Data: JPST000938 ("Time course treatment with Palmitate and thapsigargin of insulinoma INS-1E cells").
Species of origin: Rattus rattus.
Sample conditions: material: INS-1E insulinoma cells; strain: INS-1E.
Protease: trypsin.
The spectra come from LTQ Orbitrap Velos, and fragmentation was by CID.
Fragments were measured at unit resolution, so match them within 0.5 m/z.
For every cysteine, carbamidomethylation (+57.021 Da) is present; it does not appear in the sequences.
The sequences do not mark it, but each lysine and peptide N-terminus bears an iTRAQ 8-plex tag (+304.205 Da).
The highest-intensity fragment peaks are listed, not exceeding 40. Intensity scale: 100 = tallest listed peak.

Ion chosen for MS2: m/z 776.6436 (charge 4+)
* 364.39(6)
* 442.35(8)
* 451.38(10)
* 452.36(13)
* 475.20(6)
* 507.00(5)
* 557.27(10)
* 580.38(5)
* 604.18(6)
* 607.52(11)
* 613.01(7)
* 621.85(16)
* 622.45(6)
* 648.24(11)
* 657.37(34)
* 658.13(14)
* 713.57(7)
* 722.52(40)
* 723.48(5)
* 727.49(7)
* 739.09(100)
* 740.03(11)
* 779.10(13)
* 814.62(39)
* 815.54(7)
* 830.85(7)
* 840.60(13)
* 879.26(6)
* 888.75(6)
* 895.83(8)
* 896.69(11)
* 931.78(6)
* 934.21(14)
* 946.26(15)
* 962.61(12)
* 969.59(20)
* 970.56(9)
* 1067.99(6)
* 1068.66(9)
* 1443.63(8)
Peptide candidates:
1. M[+15.9949]QM[+15.9949]LEDEDDLAYAETEKK (firm, 99%)
Mods: oxidation on M1 and oxidation on M3
Elemental formula: C111[13C]21H215N30[15N]3O47S2
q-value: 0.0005
Order not shown by the fragments: D6-E7, E14-T15
Peak identities: 451.38 -> y1; 442.35 -> y2²⁺; 507.00 -> y3²⁺; 621.85 -> y5²⁺; 657.37 -> y6²⁺; 739.09 -> y7²⁺; 888.75 -> y10²⁺; 946.26 -> y11²⁺; 452.36 -> b1; 580.38 -> b2; 727.49 -> b3; 364.39 -> b3²⁺; 840.60 -> b4; 969.59 -> b5; 607.52 -> b7²⁺; 1443.63 -> b9; 722.52 -> b9²⁺; 779.10 -> b10²⁺; 814.62 -> b11²⁺; 931.78 -> b13²⁺; 713.57 -> b9-H2O²⁺; 970.56 -> b5 13C